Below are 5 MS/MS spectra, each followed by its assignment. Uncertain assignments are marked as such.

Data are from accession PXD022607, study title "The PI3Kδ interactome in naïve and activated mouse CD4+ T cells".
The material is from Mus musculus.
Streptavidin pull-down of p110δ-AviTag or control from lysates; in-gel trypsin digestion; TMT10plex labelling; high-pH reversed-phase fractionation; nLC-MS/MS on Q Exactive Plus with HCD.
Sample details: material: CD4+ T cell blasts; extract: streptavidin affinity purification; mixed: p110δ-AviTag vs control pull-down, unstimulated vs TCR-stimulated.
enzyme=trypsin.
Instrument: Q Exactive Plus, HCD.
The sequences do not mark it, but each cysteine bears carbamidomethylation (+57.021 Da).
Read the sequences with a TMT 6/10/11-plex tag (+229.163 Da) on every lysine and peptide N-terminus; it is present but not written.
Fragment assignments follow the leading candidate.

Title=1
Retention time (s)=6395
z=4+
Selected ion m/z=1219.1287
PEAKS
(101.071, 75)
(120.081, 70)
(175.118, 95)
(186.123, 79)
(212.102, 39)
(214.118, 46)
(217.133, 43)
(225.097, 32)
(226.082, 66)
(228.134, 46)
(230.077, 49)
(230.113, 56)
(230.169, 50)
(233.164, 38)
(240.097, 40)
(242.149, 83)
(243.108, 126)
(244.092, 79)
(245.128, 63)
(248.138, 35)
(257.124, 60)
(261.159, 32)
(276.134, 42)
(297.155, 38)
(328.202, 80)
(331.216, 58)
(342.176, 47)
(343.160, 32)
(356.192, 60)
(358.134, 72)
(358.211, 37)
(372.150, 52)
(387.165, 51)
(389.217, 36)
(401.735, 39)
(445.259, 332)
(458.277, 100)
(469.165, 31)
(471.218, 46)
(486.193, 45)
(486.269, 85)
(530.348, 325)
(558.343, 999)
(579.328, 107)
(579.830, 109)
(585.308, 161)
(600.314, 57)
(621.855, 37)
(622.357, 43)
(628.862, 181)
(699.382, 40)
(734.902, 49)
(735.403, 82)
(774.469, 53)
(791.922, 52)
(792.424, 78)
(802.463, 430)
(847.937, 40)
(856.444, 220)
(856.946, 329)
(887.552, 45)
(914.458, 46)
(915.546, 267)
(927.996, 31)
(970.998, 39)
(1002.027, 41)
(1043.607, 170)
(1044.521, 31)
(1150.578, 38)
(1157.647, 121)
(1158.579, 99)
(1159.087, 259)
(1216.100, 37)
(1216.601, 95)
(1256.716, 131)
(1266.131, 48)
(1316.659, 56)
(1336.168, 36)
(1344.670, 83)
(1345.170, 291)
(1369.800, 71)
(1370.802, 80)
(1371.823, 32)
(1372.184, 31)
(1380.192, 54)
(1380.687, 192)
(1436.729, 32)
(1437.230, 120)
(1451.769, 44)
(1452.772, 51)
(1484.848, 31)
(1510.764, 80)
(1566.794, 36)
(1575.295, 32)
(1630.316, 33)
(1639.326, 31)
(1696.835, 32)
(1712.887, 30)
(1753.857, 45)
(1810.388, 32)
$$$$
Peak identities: {"101.071": "Q immonium", "120.081": "F immonium", "175.118": "y1", "186.123": "NV-28 internal", "212.102": "NP internal", "214.118": "NV internal", "217.133": "PF-28 internal", "226.082": "EN-18 internal", "228.134": "NI internal", "230.113": "TQ internal", "230.169": "cleaved tag", "233.164": "FL-28 internal", "242.149": "LQ internal", "243.108": "QN internal", "244.092": "EN internal", "245.128": "PF internal", "248.138": "QF-28 internal", "257.124": "QQ internal", "261.159": "FL internal", "276.134": "QF internal", "297.155": "PAQ internal", "331.216": "b1", "342.176": "QNV internal", "356.192": "LQN internal", "358.211": "IPF internal", "389.217": "FLQ internal", "445.259": "b2", "486.269": "PFLQ internal", "530.348": "a3", "558.343": "b3", "585.308": "y5", "600.314": "PFLQN internal", "622.357": "y10^2", "699.382": "PFLQNV internal", "735.403": "y12^2", "774.469": "a5", "792.424": "y13^2", "802.463": "b5", "847.937": "y14-18^2", "856.946": "y14^2", "887.552": "a6", "914.458": "y15^2", "915.546": "b6", "970.998": "y16^2", "1043.607": "b7", "1044.521": "y17^2", "1150.578": "y19-17^2", "1157.647": "b8", "1159.087": "y19^2", "1216.601": "y20^2", "1256.716": "b9", "1266.131": "y21^2", "1316.659": "y22^2", "1336.168": "y23-18^2", "1345.170": "y23^2", "1369.800": "b10", "1370.802": "b10 isotope", "1372.184": "y24-17^2", "1380.687": "y24^2", "1437.230": "y25^2", "1451.769": "y12-18", "1452.772": "y12-17", "1510.764": "y26^2", "1566.794": "y13-17", "1630.316": "y28-17^2", "1712.887": "y14"}
Likeliest peptide: TNIPFLQNVLNNQQFLAGTVDTQFIDENPELFQ(+0.98)LRPAQNR
Est. probability: 55%
Also possible: TNIPFLQNVLNNQQFLAGTVDTQFIDEN(+0.98)PELFQLRPAQNR, probability 30%
Same sequence; the site is what is uncertain.
Precursor neutral mass: 4872.486 Da

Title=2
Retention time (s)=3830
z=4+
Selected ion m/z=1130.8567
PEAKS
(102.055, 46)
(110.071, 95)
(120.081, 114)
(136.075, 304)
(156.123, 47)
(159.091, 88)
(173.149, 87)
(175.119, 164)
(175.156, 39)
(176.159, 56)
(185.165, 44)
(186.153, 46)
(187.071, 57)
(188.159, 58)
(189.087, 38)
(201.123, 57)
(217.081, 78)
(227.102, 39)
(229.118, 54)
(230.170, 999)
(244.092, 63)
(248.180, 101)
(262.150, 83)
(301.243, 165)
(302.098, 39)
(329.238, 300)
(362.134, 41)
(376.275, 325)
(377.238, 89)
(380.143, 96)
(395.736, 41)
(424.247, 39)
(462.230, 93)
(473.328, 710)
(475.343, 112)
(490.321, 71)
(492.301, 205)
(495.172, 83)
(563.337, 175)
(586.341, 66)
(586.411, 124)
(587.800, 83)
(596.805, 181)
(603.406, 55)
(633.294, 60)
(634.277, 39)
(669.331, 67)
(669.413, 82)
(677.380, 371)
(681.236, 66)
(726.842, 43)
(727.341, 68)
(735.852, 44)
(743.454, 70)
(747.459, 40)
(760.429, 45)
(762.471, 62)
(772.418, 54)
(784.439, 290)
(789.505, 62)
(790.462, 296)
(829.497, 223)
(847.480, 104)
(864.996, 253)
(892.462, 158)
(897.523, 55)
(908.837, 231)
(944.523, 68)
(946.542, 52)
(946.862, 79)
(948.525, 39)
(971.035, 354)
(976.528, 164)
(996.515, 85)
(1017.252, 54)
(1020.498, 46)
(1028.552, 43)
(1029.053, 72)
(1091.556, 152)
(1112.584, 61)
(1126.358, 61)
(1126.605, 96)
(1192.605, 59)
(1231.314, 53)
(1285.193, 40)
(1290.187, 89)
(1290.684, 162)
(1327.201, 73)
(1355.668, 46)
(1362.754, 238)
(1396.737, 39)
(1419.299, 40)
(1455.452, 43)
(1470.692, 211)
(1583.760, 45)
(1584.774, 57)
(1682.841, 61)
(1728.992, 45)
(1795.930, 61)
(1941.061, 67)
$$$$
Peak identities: {"102.055": "E immonium", "136.075": "Y immonium", "187.071": "GE internal", "189.087": "DT-28 internal", "201.123": "DI-28 internal", "217.081": "DT internal", "229.118": "DI internal", "230.170": "cleaved tag", "244.092": "NE internal", "301.243": "a1", "302.098": "GED internal", "329.238": "b1", "362.134": "DTY-18 internal", "376.275": "y1", "380.143": "DTY internal", "473.328": "y2", "492.301": "b2", "495.172": "DTYD internal", "563.337": "b3", "586.411": "y3", "669.413": "PVKD internal", "677.380": "b4", "743.454": "y9^2", "762.471": "a5", "784.439": "PVKDD internal", "790.462": "b5", "829.497": "y5", "847.480": "b6", "864.996": "y12^2", "908.837": "y19^3", "944.523": "y6", "971.035": "y14^2", "976.528": "b7", "1017.252": "y22^3", "1028.552": "y15^2", "1029.053": "y15^2 isotope", "1091.556": "b8", "1126.358": "precursor-17^4", "1126.605": "precursor-17^4 isotope", "1192.605": "b9", "1290.187": "b19^2", "1290.684": "b19^2 isotope", "1355.668": "b10", "1362.754": "y19^2", "1419.299": "y20^2", "1470.692": "b11", "1682.841": "b13", "1728.992": "y12", "1795.930": "b14", "1941.061": "y14"}
Likeliest peptide: VYANIGEDTYDIVIPVKDDPDGGEAKLDNELPK as its M+1 isotope
Est. probability: 99%
Theoretical neutral mass: 4518.4193 Da | Share of listed intensity explained: 70% | Bonds covered: 22 of 32 | Protein match: Transcriptional regulator Kaiso (Zbtb33, Q8BN78) | Residues: 431-463 | Protein's organism: Mus musculus | Precursor neutral mass: 4519.398 Da (M+1 peak)

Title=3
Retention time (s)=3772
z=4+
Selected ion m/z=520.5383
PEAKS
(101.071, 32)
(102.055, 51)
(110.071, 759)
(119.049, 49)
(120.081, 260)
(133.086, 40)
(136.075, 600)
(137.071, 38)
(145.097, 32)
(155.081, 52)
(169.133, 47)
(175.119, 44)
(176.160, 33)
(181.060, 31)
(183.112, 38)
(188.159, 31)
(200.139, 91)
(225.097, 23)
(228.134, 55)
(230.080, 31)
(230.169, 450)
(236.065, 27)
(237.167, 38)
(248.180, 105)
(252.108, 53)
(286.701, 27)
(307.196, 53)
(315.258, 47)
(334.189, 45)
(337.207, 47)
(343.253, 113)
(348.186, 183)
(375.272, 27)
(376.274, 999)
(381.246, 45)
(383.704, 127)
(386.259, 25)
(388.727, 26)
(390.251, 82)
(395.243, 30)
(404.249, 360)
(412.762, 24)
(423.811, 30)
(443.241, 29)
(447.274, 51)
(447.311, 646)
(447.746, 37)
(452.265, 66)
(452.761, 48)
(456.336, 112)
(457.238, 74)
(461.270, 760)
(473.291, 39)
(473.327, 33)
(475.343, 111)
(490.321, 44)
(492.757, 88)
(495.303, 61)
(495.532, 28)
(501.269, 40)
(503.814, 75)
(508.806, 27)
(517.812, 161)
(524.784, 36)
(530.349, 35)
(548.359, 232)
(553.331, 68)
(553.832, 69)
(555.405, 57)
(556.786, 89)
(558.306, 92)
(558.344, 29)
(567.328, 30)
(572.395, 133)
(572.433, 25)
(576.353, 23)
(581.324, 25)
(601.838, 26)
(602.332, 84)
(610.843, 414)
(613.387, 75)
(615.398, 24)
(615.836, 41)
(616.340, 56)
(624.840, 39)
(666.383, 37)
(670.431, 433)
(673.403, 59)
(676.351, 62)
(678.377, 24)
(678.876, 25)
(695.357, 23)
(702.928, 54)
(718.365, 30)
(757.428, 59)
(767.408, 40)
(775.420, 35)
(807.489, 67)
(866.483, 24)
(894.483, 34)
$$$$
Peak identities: {"110.071": "H immonium", "136.075": "Y immonium", "200.139": "NI-28 internal", "228.134": "NI internal", "230.169": "cleaved tag", "252.108": "HN internal", "315.258": "a1", "343.253": "b1", "376.274": "y1", "395.243": "b5-18^2", "404.249": "b5^2", "447.311": "y2", "452.265": "b6-18^2", "452.761": "b6-17^2", "456.336": "b2", "461.270": "b6^2", "508.806": "b7-18^2", "517.812": "b7^2", "530.349": "y3-18", "548.359": "y3", "553.331": "b8^2", "553.832": "b8^2 isotope", "555.405": "b3", "601.838": "b9-18^2", "602.332": "b9-17^2", "610.843": "b9^2", "670.431": "b4", "807.489": "b5"}
Likeliest peptide: LIVDHNIADYM(+15.99)TAK as its M+1 isotope
Est. probability: 99%
Theoretical neutral mass: 2077.1284 Da | Share of listed intensity explained: 65% | Bonds covered: 12 of 13 | Protein match: Pre-mRNA-processing-splicing factor 8 (Prpf8, Q99PV0) | Residues: 999-1012 | Protein's organism: Mus musculus | Precursor neutral mass: 2078.124 Da (M+1 peak)

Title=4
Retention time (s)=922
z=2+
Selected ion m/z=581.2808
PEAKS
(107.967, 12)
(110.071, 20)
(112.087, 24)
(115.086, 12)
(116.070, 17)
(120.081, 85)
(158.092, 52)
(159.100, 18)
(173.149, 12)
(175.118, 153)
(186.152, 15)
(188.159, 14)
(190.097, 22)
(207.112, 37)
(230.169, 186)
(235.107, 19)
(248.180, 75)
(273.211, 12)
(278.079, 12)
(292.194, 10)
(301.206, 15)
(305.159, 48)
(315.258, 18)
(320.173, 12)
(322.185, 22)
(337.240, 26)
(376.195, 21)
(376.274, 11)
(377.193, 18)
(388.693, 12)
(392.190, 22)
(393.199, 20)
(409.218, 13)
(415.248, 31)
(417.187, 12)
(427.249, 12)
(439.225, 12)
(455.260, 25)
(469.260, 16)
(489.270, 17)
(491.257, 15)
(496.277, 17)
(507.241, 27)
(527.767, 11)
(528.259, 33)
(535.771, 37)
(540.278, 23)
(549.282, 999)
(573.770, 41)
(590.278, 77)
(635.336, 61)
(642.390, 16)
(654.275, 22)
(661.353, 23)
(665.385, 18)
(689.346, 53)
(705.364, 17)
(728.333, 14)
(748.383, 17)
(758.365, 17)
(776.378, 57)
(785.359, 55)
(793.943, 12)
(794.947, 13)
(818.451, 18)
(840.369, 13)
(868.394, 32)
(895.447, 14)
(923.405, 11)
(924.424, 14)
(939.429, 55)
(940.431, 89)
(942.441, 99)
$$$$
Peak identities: {"112.087": "R-17 immonium", "120.081": "F immonium", "158.092": "y1-17", "175.118": "y1", "230.169": "cleaved tag", "305.159": "y2-17", "322.185": "y2", "392.190": "y3-17", "409.218": "y3", "427.249": "b3-64", "549.282": "precursor-64^2", "590.278": "b4-64", "654.275": "b4", "689.346": "b5-64", "728.333": "y6", "776.378": "b6-64", "785.359": "y7", "840.369": "b6"}
Likeliest peptide: M(+15.99)GGM(+31.99)VSFR
Est. probability: 85%
Theoretical neutral mass: 1160.5521 Da | Share of listed intensity explained: 59% | Bonds covered: 6 of 7 | Protein match: Acetyl-CoA carboxylase 1 (Acaca, Q5SWU9) | Residues: 1232-1239 | Protein's organism: Mus musculus | Precursor neutral mass: 1160.547 Da

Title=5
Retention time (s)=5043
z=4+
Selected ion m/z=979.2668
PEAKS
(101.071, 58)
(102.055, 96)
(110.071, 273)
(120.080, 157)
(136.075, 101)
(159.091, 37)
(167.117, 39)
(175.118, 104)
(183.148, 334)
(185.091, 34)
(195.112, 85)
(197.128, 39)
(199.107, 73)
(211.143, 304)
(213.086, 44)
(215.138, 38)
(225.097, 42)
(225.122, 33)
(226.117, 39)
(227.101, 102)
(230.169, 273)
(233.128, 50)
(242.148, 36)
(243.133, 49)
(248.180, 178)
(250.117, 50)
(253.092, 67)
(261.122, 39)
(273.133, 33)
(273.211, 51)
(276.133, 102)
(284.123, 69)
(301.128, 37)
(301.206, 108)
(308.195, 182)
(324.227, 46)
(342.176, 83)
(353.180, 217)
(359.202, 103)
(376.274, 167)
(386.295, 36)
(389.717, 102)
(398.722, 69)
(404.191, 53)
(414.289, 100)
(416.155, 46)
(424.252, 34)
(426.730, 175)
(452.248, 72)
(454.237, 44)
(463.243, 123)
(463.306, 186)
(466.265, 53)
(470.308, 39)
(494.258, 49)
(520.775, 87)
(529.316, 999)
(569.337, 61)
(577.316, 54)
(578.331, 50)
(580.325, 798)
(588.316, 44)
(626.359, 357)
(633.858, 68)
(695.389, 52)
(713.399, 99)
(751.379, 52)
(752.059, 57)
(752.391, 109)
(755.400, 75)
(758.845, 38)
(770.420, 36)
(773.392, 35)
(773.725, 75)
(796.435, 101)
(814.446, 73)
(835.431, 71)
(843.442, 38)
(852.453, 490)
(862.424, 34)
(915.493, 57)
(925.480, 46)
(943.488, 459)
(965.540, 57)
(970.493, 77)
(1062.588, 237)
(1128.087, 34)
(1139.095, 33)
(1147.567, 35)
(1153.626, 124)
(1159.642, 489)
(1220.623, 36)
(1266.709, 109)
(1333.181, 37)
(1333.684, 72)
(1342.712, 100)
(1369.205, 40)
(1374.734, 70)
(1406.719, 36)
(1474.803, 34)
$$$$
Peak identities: {"101.071": "Q immonium", "102.055": "E immonium", "110.071": "H immonium", "120.080": "F immonium", "136.075": "Y immonium", "167.117": "PP-28 internal", "175.118": "y1", "183.148": "PL-28 internal", "185.091": "PS internal", "195.112": "PP internal", "199.107": "EP-28 internal", "211.143": "PL internal", "213.086": "DP internal", "215.138": "LE-28 internal", "225.097": "DH-28 internal", "225.122": "LE-18 internal", "227.101": "EP internal", "230.169": "cleaved tag", "242.148": "QL internal", "243.133": "LE internal", "253.092": "DH internal", "273.133": "HY-28 internal", "273.211": "a1", "276.133": "FQ internal", "284.123": "PEG internal", "301.128": "HY internal", "301.206": "b1", "308.195": "PPL internal", "324.227": "PLI internal", "342.176": "y3-17", "353.180": "SAPP internal", "359.202": "y3", "386.295": "a2", "404.191": "FQQ internal", "414.289": "b2", "416.155": "DHY internal", "426.730": "y8^2", "494.258": "PLPEG internal", "529.316": "b3", "569.337": "y5", "580.325": "y11^2", "695.389": "b5-18", "713.399": "b5", "755.400": "y7", "796.435": "b6-18", "814.446": "b6", "835.431": "y8-17", "852.453": "y8", "915.493": "a7", "925.480": "b7-18", "943.488": "b7", "965.540": "y9", "1062.588": "y10", "1139.095": "b18^2", "1153.626": "b9", "1159.642": "y11", "1220.623": "b19^2", "1266.709": "b10", "1333.181": "b22-18^2", "1333.684": "b22-17^2", "1369.205": "b23-17^2", "1374.734": "y14"}
Likeliest peptide: ALDPSTEPLIFQQLEIDHYVGSAPPLPEGPLPSR as its M+1 isotope
Est. probability: 98%
Theoretical neutral mass: 3912.0512 Da | Share of listed intensity explained: 75% | Bonds covered: 19 of 33 | Protein match: DNA polymerase delta catalytic subunit (Pold1, P52431) | Residues: 84-117 | Protein's organism: Mus musculus | Precursor neutral mass: 3913.038 Da (M+1 peak)